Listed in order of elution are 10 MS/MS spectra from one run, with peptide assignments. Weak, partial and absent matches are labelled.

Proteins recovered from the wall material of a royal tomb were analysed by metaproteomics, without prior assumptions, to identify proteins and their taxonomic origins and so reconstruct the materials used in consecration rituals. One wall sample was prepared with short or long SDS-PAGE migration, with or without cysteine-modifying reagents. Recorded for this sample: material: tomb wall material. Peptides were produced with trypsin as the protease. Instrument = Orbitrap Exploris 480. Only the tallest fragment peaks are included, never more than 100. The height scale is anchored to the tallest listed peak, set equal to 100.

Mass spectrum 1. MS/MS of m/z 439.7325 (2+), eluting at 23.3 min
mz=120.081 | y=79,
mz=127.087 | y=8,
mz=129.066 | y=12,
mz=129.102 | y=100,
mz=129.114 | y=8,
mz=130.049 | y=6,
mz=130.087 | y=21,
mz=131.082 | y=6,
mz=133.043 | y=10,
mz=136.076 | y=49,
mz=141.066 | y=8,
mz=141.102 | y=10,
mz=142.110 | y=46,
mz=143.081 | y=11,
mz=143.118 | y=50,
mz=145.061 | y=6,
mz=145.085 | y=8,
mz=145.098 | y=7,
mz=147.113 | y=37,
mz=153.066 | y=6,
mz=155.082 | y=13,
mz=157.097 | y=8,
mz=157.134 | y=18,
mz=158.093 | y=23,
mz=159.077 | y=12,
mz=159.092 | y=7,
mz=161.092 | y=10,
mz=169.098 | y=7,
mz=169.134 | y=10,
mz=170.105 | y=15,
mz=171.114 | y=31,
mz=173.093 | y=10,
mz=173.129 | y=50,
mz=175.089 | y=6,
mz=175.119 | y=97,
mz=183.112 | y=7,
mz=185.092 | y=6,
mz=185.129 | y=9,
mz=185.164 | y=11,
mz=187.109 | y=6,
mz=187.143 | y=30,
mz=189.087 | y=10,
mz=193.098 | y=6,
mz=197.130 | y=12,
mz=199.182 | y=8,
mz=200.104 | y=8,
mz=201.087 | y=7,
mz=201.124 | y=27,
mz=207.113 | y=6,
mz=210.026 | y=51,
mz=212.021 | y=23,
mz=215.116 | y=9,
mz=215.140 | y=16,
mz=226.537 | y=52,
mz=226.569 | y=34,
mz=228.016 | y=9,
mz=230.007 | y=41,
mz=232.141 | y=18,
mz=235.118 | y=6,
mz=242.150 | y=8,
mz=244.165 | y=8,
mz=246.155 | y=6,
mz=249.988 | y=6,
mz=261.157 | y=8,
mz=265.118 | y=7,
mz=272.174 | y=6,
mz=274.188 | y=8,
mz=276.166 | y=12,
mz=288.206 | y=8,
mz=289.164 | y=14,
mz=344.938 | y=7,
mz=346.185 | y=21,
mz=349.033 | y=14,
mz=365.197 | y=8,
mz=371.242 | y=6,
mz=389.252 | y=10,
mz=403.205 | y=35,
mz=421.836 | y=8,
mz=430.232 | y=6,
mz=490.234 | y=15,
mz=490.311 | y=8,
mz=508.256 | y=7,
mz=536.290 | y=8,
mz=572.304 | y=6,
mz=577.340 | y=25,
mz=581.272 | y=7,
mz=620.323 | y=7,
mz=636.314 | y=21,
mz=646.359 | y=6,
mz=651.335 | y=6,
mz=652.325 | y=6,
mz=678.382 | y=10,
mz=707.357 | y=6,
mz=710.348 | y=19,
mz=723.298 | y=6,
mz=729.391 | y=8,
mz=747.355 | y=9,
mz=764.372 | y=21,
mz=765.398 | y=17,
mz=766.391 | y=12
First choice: IGAQFEGR via the M+1 peak
ID confidence: 0.95
Competing matches: none found
Precursor neutral mass: 877.450 Da (M+1 peak)
Fragment assignments: 175.119 = y1, 232.141 = y2, 508.256 = y4, 636.314 = y5, 707.357 = y6, 764.372 = y7, 171.114 = b2, 242.150 = b3, 158.093 = y1-NH3, 215.116 = y2-NH3, 747.355 = y7-NH3, 143.118 = a2, 430.232 = p-H2O++, 120.081 = Imm-F, 129.114 = Imm-R

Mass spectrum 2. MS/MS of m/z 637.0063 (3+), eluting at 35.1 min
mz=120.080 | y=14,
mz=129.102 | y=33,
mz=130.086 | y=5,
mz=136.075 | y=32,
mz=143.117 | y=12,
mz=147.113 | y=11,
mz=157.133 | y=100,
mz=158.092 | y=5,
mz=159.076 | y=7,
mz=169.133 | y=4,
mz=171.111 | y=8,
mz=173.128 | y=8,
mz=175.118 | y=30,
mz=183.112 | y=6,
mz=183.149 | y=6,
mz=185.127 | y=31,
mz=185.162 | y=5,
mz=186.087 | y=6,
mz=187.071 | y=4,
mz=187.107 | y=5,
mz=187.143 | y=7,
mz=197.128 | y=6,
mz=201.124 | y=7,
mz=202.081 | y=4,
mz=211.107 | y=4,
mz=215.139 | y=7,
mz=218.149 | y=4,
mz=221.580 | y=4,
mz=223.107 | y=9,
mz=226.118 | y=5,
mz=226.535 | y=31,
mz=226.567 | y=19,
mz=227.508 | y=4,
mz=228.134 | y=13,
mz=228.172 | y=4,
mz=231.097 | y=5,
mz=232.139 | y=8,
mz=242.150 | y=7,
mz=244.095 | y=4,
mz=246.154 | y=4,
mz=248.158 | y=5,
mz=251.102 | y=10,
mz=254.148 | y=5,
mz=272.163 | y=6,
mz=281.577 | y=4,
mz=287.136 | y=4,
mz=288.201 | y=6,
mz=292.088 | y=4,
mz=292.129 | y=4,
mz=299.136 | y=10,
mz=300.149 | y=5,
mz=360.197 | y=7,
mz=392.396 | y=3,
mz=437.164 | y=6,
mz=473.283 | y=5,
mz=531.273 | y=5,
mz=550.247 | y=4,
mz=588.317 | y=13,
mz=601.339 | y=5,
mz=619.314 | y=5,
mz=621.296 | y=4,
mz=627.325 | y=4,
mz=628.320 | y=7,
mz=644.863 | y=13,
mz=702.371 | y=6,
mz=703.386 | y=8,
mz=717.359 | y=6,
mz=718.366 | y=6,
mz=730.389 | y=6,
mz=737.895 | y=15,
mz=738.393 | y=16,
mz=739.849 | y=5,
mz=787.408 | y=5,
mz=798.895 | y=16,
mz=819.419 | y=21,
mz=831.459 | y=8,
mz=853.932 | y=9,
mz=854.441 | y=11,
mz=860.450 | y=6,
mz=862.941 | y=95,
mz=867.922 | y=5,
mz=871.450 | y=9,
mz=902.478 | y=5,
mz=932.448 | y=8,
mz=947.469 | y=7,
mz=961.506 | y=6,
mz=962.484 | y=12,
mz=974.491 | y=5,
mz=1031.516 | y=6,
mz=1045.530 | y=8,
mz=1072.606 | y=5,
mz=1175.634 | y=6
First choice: AISYADIAK[Methyl]GGTVRDETK
ID confidence: 0.75
Competing matches: AISYADIAKGGTVRD[Methyl]ETK (0.05); AISYADIAKGGTVRDE[Methyl]TK (0.05)
The fragments leave the site open.
Precursor neutral mass: 1907.997 Da
Fragment assignments (top candidate): 147.113 = y1, 248.158 = y2, 962.484 = y9, 1175.634 = y11, 588.317 = y11++, 644.863 = y12++, 702.371 = y13++, 737.895 = y14++, 819.419 = y15++, 862.941 = y16++, 185.127 = b2, 272.163 = b3, 621.296 = b6, 129.102 = y1-H2O, 130.086 = y1-NH3, 853.932 = y16-H2O++, 854.441 = y16-NH3++, 254.148 = b3-H2O, 787.408 = b8-H2O, 157.133 = a2, 159.076 = int(GT), 173.128 = int(IS-CO), 183.112 = int(IS-H2O), 187.071 = int(AD), 201.124 = int(IS), 223.107 = int(SY-CO), 231.097 = int(ET), 251.102 = int(SY), 437.164 = int(SYAD), 136.075 = Imm-Y, 738.393 = y14++ iso1

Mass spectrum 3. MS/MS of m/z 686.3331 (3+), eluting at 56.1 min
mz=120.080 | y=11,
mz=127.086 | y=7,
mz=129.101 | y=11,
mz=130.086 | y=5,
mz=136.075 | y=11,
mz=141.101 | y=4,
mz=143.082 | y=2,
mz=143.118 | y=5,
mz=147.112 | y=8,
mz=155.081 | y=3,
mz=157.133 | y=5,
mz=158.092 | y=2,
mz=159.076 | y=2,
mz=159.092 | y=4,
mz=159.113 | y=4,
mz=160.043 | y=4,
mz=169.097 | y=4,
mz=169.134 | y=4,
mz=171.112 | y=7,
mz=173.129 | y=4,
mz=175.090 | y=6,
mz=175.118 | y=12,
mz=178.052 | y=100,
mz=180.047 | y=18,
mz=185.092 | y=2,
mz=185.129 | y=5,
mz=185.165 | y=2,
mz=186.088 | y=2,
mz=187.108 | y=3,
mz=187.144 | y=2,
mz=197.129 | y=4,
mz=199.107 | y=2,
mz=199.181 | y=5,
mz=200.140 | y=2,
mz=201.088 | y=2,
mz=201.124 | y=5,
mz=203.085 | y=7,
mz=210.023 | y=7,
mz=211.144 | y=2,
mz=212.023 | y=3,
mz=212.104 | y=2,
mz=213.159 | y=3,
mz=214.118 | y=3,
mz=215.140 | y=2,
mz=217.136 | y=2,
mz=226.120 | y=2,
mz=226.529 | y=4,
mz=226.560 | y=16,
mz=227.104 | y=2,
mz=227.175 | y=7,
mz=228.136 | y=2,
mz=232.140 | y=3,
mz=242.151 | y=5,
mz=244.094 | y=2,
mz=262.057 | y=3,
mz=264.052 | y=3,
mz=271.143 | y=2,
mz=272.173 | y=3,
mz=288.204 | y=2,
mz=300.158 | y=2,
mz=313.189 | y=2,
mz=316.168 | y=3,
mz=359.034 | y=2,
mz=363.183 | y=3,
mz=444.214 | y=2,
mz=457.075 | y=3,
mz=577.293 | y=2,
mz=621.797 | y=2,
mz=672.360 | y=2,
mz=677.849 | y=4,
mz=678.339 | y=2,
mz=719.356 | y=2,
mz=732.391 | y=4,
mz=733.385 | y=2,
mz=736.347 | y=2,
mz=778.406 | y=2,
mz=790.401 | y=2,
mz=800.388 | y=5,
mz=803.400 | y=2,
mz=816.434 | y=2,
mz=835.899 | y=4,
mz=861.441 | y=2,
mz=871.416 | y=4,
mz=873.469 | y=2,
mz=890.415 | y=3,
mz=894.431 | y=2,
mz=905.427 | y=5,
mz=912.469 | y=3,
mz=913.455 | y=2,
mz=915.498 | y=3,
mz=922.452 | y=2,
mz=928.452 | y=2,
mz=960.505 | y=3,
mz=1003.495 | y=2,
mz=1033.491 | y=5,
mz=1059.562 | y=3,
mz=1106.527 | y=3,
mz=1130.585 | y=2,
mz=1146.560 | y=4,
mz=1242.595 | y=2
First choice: unidentified
Precursor neutral mass: 2055.977 Da

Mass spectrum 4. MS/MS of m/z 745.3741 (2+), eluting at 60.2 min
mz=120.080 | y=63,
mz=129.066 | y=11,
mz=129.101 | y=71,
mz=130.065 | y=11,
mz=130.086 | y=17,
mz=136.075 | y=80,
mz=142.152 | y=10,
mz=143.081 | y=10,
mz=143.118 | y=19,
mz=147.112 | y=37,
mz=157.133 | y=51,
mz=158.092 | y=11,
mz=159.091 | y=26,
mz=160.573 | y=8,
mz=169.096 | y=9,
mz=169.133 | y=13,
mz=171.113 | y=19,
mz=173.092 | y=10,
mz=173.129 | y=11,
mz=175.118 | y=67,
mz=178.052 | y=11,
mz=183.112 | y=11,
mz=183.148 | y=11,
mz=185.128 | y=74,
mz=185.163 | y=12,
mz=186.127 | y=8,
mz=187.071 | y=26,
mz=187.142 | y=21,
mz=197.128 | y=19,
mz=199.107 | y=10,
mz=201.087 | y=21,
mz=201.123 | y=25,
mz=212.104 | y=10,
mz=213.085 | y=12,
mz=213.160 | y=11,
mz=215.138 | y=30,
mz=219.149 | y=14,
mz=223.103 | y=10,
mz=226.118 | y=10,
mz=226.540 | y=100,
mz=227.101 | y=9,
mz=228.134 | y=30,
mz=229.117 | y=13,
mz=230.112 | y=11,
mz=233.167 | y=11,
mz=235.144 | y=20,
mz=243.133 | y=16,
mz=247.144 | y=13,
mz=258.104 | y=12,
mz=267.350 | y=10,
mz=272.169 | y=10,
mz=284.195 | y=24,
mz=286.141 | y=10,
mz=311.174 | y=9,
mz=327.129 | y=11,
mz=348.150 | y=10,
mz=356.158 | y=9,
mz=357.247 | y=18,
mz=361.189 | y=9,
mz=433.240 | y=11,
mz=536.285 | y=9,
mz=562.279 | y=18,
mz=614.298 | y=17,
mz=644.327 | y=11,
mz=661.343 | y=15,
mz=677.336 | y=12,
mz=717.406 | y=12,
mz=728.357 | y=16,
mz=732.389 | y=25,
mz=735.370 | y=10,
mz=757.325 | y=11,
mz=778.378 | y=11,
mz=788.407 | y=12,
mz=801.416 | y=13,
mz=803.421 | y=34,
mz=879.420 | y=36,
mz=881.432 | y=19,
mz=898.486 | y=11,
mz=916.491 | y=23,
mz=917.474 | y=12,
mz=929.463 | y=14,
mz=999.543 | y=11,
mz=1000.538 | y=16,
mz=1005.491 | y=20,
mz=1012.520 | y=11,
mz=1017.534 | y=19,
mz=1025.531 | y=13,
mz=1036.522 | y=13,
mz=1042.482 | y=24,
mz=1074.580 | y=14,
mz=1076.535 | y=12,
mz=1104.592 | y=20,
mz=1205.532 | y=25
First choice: ALVYYTTSWQEK via the M+1 peak
ID confidence: 0.99
Competing matches: none found
Precursor neutral mass: 1488.734 Da (M+1 peak)
Fragment assignments: 147.112 = y1, 778.378 = y6, 879.420 = y7, 1042.482 = y8, 1205.532 = y9, 185.128 = b2, 284.195 = b3, 129.101 = y1-H2O, 130.086 = y1-NH3, 881.432 = b8-H2O, 157.133 = a2, 136.075 = Imm-Y, 159.091 = Imm-W

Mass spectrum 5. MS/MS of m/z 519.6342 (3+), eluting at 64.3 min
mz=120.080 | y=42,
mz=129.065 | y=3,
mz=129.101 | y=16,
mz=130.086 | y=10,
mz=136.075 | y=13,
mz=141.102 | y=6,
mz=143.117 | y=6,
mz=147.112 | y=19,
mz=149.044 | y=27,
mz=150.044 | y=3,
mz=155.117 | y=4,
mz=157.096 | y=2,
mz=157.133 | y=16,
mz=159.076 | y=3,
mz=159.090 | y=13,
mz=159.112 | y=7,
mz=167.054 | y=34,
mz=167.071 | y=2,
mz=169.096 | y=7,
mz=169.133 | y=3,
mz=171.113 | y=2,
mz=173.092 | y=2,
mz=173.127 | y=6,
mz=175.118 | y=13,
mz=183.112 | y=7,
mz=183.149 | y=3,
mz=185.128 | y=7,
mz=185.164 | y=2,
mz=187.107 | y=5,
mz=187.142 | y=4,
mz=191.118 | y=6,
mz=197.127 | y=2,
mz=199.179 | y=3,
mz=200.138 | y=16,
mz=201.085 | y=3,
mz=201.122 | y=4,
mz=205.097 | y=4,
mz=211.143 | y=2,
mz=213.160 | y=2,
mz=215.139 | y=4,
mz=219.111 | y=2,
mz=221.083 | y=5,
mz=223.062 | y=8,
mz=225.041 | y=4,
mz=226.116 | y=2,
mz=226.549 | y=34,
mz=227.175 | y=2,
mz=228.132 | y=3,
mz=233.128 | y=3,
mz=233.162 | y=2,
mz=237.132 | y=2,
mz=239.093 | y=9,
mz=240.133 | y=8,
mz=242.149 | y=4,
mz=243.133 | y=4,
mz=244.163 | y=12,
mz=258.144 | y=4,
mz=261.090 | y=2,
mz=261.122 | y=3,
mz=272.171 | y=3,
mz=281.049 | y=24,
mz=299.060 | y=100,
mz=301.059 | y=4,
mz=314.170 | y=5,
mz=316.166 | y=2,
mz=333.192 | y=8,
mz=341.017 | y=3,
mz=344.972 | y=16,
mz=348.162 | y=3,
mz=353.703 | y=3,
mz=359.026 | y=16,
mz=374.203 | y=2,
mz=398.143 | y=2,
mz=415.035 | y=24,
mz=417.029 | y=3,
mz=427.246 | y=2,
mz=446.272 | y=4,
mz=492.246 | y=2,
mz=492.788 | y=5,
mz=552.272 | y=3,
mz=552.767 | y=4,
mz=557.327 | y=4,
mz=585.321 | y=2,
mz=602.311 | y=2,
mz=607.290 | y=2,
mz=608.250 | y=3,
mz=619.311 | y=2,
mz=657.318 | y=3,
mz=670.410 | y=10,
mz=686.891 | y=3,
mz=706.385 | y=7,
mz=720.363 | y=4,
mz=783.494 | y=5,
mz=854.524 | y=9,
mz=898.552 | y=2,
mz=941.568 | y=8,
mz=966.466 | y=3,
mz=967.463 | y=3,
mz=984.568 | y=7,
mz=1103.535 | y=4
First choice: none found
Precursor neutral mass: 1555.881 Da

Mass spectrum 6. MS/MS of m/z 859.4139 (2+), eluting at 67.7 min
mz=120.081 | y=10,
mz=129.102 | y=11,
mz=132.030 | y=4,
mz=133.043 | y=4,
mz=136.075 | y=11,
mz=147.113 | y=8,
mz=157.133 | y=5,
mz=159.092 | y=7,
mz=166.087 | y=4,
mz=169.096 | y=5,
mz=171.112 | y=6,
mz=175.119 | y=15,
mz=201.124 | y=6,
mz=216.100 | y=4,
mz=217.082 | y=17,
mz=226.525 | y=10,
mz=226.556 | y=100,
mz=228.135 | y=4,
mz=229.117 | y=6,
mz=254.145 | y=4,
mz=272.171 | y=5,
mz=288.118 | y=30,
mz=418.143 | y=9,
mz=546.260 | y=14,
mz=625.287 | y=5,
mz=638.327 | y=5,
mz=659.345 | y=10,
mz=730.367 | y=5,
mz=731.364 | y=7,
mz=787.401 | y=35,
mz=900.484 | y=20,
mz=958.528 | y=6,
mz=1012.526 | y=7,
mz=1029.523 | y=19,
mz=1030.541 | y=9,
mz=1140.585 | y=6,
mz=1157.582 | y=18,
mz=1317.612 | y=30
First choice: none found
Precursor neutral mass: 1716.813 Da

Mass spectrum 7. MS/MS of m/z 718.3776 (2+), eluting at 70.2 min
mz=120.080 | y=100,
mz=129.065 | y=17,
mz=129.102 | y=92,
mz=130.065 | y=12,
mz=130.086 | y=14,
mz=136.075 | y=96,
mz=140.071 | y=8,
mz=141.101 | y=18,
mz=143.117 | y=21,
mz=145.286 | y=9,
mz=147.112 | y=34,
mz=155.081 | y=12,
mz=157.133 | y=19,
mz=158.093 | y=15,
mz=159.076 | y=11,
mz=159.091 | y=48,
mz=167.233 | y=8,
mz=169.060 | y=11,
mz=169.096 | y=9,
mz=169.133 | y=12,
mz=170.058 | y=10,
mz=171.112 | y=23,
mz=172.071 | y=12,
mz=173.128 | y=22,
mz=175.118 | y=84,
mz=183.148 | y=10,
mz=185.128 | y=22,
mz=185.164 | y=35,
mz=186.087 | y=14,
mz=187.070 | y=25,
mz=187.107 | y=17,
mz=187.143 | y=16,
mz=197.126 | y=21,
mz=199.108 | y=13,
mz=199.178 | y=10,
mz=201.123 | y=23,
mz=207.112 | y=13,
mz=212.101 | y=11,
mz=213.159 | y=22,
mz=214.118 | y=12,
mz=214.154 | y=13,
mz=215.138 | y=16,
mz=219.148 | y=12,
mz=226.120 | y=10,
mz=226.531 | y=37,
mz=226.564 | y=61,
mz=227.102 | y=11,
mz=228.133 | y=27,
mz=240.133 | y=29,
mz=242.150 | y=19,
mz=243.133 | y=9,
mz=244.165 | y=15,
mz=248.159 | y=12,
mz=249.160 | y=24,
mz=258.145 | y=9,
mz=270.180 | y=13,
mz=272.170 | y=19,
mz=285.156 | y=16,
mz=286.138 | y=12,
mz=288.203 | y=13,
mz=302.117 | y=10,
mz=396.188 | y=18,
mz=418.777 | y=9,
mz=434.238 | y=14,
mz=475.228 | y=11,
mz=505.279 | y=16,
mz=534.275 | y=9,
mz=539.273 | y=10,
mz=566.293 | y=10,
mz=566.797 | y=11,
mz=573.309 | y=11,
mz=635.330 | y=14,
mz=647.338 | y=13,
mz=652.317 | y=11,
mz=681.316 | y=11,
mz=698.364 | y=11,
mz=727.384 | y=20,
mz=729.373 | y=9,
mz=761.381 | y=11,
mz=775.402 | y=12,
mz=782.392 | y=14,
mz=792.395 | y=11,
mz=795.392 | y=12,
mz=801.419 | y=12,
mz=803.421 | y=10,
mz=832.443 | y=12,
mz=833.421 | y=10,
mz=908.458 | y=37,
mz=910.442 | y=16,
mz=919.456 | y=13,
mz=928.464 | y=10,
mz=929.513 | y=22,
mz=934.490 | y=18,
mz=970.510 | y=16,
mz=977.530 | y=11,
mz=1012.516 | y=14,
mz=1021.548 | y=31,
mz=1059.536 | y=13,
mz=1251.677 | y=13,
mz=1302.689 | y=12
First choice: EGVQIFQQAWTK via the M+1 peak
ID confidence: 0.99
Competing matches: none found
Precursor neutral mass: 1434.741 Da (M+1 peak)
Fragment assignments: 147.112 = y1, 248.159 = y2, 434.238 = y3, 505.279 = y4, 908.458 = y7, 1021.548 = y8, 187.070 = b2, 286.138 = b3, 129.102 = y1-H2O, 130.086 = y1-NH3, 566.293 = y9-H2O++, 169.060 = b2-H2O, 396.188 = b4-H2O, 159.076 = a2, 258.145 = a3, 285.156 = int(GVQ), 475.228 = int(FQQA), 120.080 = Imm-F, 159.091 = Imm-W, 566.797 = y9-H2O++ iso1

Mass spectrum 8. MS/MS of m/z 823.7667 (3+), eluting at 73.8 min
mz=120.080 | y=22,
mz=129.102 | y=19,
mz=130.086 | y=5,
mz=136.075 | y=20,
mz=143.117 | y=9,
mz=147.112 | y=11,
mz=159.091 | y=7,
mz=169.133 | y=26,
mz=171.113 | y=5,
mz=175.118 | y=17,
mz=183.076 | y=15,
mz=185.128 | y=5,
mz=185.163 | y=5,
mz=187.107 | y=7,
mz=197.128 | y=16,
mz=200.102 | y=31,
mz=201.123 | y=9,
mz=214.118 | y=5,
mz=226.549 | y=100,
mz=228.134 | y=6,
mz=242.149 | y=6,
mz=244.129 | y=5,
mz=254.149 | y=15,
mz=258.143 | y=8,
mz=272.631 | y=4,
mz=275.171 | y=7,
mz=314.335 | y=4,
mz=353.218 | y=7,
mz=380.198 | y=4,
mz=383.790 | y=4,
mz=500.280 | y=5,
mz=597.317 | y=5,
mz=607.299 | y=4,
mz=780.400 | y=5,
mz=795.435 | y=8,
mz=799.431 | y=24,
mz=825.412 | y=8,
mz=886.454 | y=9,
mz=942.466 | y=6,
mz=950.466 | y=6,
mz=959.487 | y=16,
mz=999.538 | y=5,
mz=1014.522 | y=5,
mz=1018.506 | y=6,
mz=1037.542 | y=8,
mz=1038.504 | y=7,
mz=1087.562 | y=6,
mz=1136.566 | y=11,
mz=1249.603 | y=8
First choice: AQPVGVFVETFGTHTVPEANIQK
ID confidence: 0.90
Competing matches: none found
Precursor neutral mass: 2468.278 Da
Fragment assignments: 147.112 = y1, 275.171 = y2, 799.431 = y7, 999.538 = y9, 500.280 = y9++, 959.487 = y17++, 1037.542 = y19++, 200.102 = b2, 129.102 = y1-H2O, 130.086 = y1-NH3, 258.143 = y2-NH3, 950.466 = y17-H2O++, 183.076 = b2-NH3, 254.149 = int(PVG), 353.218 = int(PVGV), 120.080 = Imm-F

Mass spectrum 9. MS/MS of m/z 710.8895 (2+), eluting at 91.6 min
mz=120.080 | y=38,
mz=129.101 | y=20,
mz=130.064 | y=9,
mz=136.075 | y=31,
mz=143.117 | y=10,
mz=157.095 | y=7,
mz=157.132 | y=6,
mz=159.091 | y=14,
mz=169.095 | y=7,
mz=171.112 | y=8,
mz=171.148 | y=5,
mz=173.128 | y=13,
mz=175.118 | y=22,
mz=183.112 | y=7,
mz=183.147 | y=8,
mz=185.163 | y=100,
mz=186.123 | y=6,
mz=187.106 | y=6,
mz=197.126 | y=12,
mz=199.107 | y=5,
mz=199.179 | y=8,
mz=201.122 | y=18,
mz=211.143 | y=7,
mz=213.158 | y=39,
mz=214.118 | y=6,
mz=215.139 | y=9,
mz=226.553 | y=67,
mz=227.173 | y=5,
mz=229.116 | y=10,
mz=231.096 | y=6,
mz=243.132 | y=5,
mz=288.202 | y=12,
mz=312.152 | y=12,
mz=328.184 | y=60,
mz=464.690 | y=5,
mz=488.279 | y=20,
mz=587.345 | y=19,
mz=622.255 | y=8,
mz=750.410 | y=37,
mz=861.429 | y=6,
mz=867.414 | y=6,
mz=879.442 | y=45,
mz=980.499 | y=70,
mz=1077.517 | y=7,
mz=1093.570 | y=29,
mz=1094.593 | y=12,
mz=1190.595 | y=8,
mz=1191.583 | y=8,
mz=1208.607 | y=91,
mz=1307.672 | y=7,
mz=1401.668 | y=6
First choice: none found
Precursor neutral mass: 1419.764 Da

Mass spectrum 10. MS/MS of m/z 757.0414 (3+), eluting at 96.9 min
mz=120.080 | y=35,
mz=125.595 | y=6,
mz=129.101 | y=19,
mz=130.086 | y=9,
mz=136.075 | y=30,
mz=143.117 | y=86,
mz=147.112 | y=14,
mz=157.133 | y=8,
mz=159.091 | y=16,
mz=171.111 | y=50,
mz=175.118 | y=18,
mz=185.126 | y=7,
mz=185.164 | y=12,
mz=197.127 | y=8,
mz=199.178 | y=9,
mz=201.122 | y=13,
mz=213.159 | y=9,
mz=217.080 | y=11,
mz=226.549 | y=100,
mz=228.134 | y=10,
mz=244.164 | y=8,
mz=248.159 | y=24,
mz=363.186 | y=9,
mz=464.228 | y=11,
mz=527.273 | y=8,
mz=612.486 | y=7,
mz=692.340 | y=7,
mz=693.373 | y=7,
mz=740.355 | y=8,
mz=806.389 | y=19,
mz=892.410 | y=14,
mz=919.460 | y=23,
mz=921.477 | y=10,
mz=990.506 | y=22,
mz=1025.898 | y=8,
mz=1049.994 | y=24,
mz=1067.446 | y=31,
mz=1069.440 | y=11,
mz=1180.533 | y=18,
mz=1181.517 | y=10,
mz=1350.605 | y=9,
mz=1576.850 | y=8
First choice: AVDSLDTDVEIVAINDLTDTK and a sodium ion in place of a proton (+21.982 Da), position not fixed by the fragments
ID confidence: 0.90
Competing matches: none found
Precursor neutral mass: 2268.102 Da
Fragment assignments: 147.112 = y1, 248.159 = y2, 363.186 = y3, 464.228 = y4, 692.340 = y6, 806.389 = y7, 919.460 = y8, 990.506 = y9, 1049.994 = y19++, 171.111 = b2, 1067.446 = b10, 1180.533 = b11, 129.101 = y1-H2O, 130.086 = y1-NH3, 143.117 = a2, 157.133 = int(AI-CO), 185.126 = int(AI), 185.164 = int(IV-CO), 201.122 = int(SL), 213.159 = int(IV), 217.080 = int(DT), 228.134 = int(IN)